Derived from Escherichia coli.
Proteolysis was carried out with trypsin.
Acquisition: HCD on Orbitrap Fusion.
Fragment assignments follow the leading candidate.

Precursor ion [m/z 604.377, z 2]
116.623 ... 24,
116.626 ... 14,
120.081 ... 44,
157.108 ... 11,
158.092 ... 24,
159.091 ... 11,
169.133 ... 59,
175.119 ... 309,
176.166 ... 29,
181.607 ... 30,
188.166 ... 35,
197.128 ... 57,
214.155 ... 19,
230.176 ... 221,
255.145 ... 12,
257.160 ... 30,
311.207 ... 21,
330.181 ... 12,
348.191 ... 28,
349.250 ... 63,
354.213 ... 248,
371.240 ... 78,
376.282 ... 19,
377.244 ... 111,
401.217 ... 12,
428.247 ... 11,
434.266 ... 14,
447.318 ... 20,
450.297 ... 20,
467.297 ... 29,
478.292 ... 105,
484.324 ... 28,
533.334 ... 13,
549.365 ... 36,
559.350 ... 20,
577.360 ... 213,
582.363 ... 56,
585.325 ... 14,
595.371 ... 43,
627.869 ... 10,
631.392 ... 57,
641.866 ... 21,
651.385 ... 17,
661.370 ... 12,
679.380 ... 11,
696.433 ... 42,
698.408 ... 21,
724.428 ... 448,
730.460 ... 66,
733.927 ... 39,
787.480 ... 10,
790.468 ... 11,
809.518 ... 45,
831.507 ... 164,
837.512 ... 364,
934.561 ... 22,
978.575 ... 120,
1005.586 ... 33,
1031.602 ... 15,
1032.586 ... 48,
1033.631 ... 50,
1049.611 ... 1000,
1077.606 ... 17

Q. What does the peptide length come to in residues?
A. 8 residues in total.

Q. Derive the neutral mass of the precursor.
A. The neutral mass is 1206.739 Da, from (m/z − 1.00728) × 2.

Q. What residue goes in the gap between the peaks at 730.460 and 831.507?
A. The difference is 101.047, which corresponds to threonine (T), residue mass 101.048.

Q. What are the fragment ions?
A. y1 at 175.119 | y3 at 371.240 | y4 at 484.324 | y5 at 631.392 | y6 at 730.460 | y7 at 831.507 | b1 at 377.244 | b2 at 478.292 | b3 at 577.360 | b4 at 724.428 | b5 at 837.512 | b6 at 934.561 | b7 at 1033.631 | y1-H2O at 157.108 | y1-NH3 at 158.092 | y2-NH3 at 257.160 | y3-NH3 at 354.213 | y4-NH3 at 467.297 | b3-H2O at 559.350 | a1 at 349.250 | a2 at 450.297 | a3 at 549.365 | a4 at 696.433 | a5 at 809.518 | precursor-H2O^2 at 595.371 | internal-PV-CO at 169.133 | internal-PV at 197.128 | internal-TVF-H2O at 330.181 | internal-TVF at 348.191 | F immonium at 120.081

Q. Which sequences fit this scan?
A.
#1 [TMT6plex]-FTVFLPVR [very high]

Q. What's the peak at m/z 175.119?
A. The peak at m/z 175.119 belongs to y1, i.e. the last residue (R), charge 1+.

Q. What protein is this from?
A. GMP synthase [glutamine-hydrolyzing] (guaA, P64295), residues 448 to 455.

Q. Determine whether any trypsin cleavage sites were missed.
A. Missed sites: 0.